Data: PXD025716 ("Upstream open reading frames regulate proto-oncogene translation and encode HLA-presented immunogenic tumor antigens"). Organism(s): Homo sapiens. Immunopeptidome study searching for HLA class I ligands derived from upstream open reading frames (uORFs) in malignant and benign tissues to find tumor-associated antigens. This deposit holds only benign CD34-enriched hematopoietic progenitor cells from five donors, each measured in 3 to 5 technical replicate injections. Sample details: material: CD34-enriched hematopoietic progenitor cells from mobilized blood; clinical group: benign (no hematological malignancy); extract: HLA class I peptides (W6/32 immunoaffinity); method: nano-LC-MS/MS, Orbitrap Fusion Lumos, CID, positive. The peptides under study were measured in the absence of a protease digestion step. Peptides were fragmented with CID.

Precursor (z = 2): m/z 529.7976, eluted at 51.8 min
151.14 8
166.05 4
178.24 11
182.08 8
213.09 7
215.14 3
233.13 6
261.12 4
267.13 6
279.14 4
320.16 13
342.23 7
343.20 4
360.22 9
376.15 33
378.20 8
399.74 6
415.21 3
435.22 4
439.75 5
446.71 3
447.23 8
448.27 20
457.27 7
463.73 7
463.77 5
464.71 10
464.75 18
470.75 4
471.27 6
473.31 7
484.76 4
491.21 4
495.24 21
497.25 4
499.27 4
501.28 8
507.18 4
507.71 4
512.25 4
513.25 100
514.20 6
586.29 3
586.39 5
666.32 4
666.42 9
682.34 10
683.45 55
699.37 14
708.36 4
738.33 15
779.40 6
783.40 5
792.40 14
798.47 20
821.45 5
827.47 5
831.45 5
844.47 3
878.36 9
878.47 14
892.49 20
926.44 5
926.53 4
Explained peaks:
ion	m/z
a2	233.13
b2	261.12
y6²⁺	342.23
y3-NH3	343.20
y3	360.22
b3	376.15
y7²⁺	399.74
y8-NH3²⁺	439.75
y8²⁺	448.27
b8²⁺	463.77
y4	473.31
b5	586.29
y5	586.39
y6-NH3	666.42
y6	683.45
b6	699.37
y7	798.47
b7	827.47
b8	926.53
Peptide candidates:
* YPDPLIKVN (very strong)
Modified residues: none
Calculated monoisotopic mass: 1057.5808 Da
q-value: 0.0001
Observed mass: 1057.581 Da
Order not fixed by the main ion series: none